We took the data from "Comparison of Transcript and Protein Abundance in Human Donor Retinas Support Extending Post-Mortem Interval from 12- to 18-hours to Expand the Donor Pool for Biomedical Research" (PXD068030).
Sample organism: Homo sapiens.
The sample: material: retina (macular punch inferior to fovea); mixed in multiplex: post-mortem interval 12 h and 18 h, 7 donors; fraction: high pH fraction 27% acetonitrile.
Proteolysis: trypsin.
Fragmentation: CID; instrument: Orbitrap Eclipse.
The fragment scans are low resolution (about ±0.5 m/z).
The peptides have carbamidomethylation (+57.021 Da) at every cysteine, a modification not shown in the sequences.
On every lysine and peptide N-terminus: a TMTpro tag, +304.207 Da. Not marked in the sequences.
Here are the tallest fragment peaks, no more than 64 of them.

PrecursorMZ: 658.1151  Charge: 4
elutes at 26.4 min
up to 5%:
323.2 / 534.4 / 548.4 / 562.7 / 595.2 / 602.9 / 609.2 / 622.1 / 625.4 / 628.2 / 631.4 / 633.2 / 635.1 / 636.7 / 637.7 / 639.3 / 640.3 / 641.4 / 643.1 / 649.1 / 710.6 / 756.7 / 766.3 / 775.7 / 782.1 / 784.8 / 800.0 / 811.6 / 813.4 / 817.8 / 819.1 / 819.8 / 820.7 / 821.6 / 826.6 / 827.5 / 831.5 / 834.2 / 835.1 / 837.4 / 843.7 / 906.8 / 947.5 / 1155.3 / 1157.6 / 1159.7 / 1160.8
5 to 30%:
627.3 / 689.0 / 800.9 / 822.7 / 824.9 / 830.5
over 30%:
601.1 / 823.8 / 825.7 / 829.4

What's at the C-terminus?
Arginine, i.e. R.

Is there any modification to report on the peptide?
The answer is no.

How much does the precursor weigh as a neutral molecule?
Neutral mass = 4 × (m/z − 1.00728) = 2628.431 Da.

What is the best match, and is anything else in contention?
  KGSGEADKDPSGSPASAR | fairly confident, 95%

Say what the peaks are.
y9 = 829.4 | y11++ = 689.0 | b8++ = 843.7 | b9+++ = 601.1 | y9 isotope = 830.5

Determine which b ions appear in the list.
b8 and b9.

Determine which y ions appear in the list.
y9 and y11.

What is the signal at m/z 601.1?
The ion observed at m/z 601.1 is b9+++. It represents the first 9 residues (KGSGEADKD), charge 3+.

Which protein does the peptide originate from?
Tubby-related protein 1 (TULP1, O00294), residues 200 to 217.